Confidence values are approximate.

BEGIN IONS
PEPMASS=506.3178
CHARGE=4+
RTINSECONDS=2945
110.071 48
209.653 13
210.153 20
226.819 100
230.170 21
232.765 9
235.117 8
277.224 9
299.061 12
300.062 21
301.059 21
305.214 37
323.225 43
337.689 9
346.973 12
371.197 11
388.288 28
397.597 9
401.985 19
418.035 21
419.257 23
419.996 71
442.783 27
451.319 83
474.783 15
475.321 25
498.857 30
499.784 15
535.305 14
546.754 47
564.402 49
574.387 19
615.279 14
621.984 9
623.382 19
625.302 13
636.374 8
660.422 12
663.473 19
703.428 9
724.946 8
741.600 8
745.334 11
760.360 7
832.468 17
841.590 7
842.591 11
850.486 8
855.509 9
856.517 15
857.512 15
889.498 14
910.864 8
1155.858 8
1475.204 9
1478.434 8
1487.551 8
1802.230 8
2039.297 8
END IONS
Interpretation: (+304.21)-GIVEEGHK(+304.21)IK(+304.21)
Match probability: 99%
Elemental formula: C73[13C]21H159N17[15N]6O24
Monoisotopic mass: 2021.2455 Da
Precursor error: -1.7 ppm
Bonds covered: 8 of 9
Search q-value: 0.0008
Neutral mass: 2021.242 Da
Peak annotations: Imm-H at 110.071 | whole tag at 305.214 | y5+++ at 397.597 | y1+ at 451.319 | b2+ at 475.321 | y3++ at 498.857 | y2+ at 564.402 | b3+ at 574.387 | y6++ at 660.422 | b4+ at 703.428 | y7++ at 724.946 | b5+ at 832.468 | b6+ at 889.498

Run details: Protein cleavage by trypsin. What were the spectra measured on? Orbitrap Fusion Lumos.